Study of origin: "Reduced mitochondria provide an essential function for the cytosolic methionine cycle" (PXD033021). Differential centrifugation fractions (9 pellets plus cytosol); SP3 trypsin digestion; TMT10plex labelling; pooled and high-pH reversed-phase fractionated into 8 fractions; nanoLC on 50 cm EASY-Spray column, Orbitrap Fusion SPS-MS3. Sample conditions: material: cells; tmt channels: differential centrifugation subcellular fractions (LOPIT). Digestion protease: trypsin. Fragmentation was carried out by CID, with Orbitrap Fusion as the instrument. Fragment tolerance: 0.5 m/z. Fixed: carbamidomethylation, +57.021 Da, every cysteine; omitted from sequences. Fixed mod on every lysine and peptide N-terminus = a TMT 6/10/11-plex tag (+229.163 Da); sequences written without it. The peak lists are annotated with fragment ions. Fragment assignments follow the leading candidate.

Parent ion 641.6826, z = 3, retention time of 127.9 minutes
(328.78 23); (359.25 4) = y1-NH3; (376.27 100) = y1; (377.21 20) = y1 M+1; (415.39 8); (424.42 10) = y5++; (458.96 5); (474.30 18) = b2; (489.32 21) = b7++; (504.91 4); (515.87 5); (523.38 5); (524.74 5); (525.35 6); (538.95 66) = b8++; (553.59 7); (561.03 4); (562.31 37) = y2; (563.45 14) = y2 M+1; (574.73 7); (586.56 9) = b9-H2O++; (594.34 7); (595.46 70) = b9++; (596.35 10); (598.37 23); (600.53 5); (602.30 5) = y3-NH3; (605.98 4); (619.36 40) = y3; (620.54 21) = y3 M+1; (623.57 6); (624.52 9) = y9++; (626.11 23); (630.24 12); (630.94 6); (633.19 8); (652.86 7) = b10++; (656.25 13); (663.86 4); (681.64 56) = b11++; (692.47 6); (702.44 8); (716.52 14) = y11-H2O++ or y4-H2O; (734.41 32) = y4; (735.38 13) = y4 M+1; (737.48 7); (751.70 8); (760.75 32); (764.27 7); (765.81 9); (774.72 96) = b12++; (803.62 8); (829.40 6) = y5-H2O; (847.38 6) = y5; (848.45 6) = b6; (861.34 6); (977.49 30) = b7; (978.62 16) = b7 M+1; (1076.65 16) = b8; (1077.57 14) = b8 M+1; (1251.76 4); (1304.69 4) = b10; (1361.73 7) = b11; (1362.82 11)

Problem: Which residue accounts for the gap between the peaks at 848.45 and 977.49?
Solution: That is a gap of 129.04, so it matches glutamate (E) (residue mass 129.04).

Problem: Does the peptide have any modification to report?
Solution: No, none to report.

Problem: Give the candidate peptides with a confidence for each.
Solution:
1) LMTTDGEVLDGWK, 99%

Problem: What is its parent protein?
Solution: Phosphoenolpyruvate synthase (PAPYR_7372, A0ABQ8UFK7), residues 1240 to 1252.